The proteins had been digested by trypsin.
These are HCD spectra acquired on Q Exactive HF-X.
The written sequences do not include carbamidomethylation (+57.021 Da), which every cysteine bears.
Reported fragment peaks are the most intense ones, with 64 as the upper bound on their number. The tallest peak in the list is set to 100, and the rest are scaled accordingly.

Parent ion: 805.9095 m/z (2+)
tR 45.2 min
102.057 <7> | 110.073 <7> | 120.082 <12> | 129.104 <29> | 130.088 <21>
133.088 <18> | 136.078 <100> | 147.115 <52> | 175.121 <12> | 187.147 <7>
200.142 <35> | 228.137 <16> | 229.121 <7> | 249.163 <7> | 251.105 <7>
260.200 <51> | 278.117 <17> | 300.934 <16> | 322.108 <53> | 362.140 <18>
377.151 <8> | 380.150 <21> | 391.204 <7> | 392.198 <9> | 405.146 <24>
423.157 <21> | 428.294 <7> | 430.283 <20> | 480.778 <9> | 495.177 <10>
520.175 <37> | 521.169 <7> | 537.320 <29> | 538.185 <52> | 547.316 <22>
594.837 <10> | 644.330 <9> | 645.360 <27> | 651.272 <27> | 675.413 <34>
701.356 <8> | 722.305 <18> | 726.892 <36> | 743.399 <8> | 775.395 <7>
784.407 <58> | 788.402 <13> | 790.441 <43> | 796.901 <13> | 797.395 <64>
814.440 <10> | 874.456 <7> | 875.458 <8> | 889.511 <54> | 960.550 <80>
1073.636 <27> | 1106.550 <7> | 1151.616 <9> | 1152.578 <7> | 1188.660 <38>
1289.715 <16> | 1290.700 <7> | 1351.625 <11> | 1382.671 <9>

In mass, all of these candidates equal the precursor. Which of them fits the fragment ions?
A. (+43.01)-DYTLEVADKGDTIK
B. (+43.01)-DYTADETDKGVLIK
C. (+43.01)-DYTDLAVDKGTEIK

C = (+43.01)-DYTDLAVDKGTEIK.

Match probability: 0.85
Peak annotations:
imm(E)	102.057
y1-H2O	129.104
y1-NH3	130.088
imm(Y)	136.078
y1	147.115
int(DL)	229.121
y2	260.200
b2	322.108
int(YTD-H2O)	362.140
int(YTD)	380.150
b3-H2O	405.146
b3	423.157
y9²⁺	480.778
b4-H2O	520.175
y10²⁺	537.320
b4	538.185
y5	547.316
y11²⁺	594.837
y12²⁺	645.360
b5	651.272
y6	675.413
b6	722.305
y13²⁺	726.892
y7	790.441
p-H2O²⁺	796.901
p-NH3²⁺	797.395
y8	889.511
y9	960.550
y10	1073.636
y11	1188.660
y12	1289.715
b12	1351.625